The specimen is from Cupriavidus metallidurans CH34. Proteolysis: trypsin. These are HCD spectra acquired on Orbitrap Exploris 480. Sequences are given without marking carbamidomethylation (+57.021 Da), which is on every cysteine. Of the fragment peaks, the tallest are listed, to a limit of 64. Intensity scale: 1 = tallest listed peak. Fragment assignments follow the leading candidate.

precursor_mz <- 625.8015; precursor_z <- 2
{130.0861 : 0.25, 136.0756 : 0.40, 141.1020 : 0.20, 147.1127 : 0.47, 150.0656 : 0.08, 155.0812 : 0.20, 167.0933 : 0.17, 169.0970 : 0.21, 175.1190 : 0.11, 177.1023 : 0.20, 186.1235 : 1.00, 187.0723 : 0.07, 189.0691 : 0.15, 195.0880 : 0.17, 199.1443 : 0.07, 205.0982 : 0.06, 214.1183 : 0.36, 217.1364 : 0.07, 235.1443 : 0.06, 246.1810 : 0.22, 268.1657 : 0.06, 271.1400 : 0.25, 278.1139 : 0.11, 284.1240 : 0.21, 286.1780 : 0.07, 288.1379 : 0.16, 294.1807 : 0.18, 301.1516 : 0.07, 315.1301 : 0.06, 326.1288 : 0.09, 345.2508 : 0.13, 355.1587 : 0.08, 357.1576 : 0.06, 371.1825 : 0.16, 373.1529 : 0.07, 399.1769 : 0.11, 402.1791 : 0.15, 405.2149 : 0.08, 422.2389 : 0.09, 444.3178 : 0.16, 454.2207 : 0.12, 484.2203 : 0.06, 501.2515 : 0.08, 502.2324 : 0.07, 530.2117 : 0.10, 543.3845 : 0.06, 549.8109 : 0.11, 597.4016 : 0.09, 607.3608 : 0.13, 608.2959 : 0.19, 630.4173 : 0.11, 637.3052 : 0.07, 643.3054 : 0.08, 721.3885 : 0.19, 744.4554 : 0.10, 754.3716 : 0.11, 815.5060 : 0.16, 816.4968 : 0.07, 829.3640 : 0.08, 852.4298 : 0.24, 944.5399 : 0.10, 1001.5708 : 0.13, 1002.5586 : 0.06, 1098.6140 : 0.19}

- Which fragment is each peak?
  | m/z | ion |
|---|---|
| 147.1127 | y1 +K |
| 294.1807 | y2 +F |
| 422.2389 | y3 +Q |
| 608.2959 | y5 +GE |
| 721.3885 | y6 +L |
| 852.4298 | y7 +M |
| 205.0982 | b2 +GF |
| 399.1769 | b4 +GH |
| 530.2117 | b5 +M |
| 643.3054 | b6 +L |
| 829.3640 | b8 +GE |
| 130.0861 | y1-NH3 |
| 405.2149 | y3-NH3 |
| 177.1023 | a2 |
| 371.1825 | a4 |
| 315.1301 | internal GEQ |
| 326.1288 | internal GHM |

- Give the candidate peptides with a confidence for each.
  GFGHMLGEQFK
Certainty: 99%

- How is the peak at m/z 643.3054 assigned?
  Peak m/z 643.3054 -> b6: the first 6 residues (GFGHML), charge 1+.

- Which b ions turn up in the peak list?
  b2, b4, b5, b6 and b8.

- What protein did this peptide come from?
  Extra-cytoplasmic Solute Receptor protein (bug, Q1LR19), residues 164 to 174.